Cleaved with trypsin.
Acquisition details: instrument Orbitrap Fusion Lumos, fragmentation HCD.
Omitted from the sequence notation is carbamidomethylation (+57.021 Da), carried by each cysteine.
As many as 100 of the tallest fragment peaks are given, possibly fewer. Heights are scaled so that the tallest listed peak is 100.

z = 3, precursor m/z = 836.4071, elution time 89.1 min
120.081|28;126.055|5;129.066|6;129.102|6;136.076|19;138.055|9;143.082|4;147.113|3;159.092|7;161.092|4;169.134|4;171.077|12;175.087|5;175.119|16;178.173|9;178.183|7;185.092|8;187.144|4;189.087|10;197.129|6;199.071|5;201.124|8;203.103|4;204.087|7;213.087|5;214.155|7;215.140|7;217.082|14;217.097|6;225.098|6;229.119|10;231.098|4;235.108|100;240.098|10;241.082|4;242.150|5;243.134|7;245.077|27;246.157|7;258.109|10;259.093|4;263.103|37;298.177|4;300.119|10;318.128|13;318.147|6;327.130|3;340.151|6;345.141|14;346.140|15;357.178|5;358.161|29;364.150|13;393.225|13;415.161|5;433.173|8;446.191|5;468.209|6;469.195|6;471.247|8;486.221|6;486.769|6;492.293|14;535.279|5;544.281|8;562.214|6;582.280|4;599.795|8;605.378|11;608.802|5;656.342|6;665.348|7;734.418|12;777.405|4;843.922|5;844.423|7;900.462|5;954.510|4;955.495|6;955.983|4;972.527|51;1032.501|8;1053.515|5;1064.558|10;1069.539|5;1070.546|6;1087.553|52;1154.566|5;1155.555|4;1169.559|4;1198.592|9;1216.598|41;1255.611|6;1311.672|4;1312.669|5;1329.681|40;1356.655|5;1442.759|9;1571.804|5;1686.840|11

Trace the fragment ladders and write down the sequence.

For the precursor at m/z 836.4071 in charge state 3+, the neutral mass is 2506.199 Da.

y series from the C-terminal end, starting value H2O + H+ (19.018):
y1 175.119: +156.101 = R
y2 246.157: +71.038 = A
y3 393.225: +147.068 = F
y4 492.293: +99.068 = V
y5 605.378: +113.085 = L/I
y6 734.418: +129.040 = E
y8 972.527: +238.109 = a gap consistent with H + T
y9 1087.553: +115.026 = maybe D
y10 1216.598: +129.045 = maybe E
y11 1329.681: +113.083 = L/I
y12 1442.759: +113.078 = L/I
y13 1571.804: +129.045 = E
y14 1686.840: +115.036 = D
From the end of the y ladder to the whole peptide (MH+): 820.37 = residues left unassigned

Stepping through the b ions from the N-terminus, beginning from a proton (1.007):
b2 263.103: +262.096 = a gap consistent with D + F, or M + M
b3 364.150: +101.047 = T

Joining the ladders at b 364.150 and y 1686.840: 457.22 = residues left unassigned

The steps fix [262.096]T[457.22]DELL[129.045][115.026][238.109]ELVFAR, where a mass stands for residues that they leave open. Leu and Ile weigh the same, so both are written L.

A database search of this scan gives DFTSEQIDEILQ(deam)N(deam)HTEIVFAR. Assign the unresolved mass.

262.096 Da is DF, whose residues add up to 262.095.
457.22 Da is SEQI, whose residues add up to 457.217.
129.045 Da is Q(deam), whose residues add up to 129.043.
115.026 Da is N(deam), whose residues add up to 115.027.
238.109 Da is HT, whose residues add up to 238.107.
The whole peptide comes to 2506.186 Da, against 2506.199 measured.

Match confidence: very strong, 99%
Peaks accounted for: 120.08 imm F, 161.09 internal-TS-CO, 171.08 internal-TS-H2O, 175.12 y1, 189.09 internal-TS, 199.07 internal-SE-H2O, 201.12 internal-ID-CO, 203.10 internal-TE-CO, 213.09 internal-TE-H2O, 214.16 internal-QI-CO, 215.14 internal-EI-CO, 217.08 internal-SE, 229.12 internal-ID, 231.10 internal-TE, 235.11 a2, 240.10 internal-EQ-H2O, 242.15 internal-QI, 243.13 internal-EI, 245.08 internal-DE, 246.16 y2, 258.11 internal-EQ, 263.10 b2, 300.12 internal-TSE-H2O, 318.13 internal-TSE, 327.13 internal-SEQ-H2O, 340.15 internal-IDE-H2O, 345.14 internal-SEQ, 346.14 b3-H2O, 357.18 internal-QID, 358.16 internal-IDE, 364.15 b3, 393.23 y3, 433.17 b4-H2O, 446.19 internal-TSEQ, 471.25 internal-IDEI, 486.22 internal-EQID, 486.77 y8^2+, 492.29 y4, 535.28 y9-H2O^2+, 544.28 y9^2+, 562.21 b5-H2O, 599.80 y10-H2O^2+, 605.38 y5, 608.80 y10^2+, 656.34 y11-H2O^2+, 665.35 y11^2+, 734.42 y6, 777.41 y13-H2O^2+, 843.92 y14^2+, 844.42 y14^2+ 13C, 900.46 y15^2+, 954.51 y8-H2O, 955.50 y8-NH3, 955.98 y16-NH3^2+, 972.53 y8, 1069.54 y9-H2O, 1070.55 y9-H2O 13C, 1087.55 y9, 1198.59 y10-H2O, 1216.60 y10, 1311.67 y11-H2O, 1312.67 y11-H2O 13C, 1329.68 y11, 1442.76 y12, 1571.80 y13, 1686.84 y14